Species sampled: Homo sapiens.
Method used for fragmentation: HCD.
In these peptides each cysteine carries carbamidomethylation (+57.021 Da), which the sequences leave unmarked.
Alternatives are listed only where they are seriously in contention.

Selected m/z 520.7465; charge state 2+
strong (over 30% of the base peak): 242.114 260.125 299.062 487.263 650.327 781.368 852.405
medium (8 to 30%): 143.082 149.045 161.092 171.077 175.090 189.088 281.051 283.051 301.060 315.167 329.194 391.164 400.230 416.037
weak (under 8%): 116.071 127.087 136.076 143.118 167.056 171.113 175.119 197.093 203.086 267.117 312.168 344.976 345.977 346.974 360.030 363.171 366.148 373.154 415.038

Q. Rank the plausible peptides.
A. STAMYSAPGR, probability 99%

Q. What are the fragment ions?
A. 136.076 [imm(Y)], 161.092 [a2], 171.077 [b2-H2O], 175.090 [internal AM-CO], 175.119 [y1], 189.088 [b2], 203.086 [internal AM], 242.114 [b3-H2O], 260.125 [b3], 312.168 [y3-NH3], 329.194 [y3], 363.171 [a4], 366.148 [internal AMY], 373.154 [b4-H2O], 391.164 [b4], 400.230 [y4], 487.263 [y5], 650.327 [y6], 781.368 [y7], 852.405 [y8]

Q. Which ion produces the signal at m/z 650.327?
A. Ion: y6. m/z: 650.327. Corresponds to the last 6 residues (YSAPGR), charge 1+.

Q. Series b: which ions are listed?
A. b2, b3 and b4.

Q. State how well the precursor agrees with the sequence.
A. The deviation from the calculated m/z of 520.7451 is +2.7 ppm.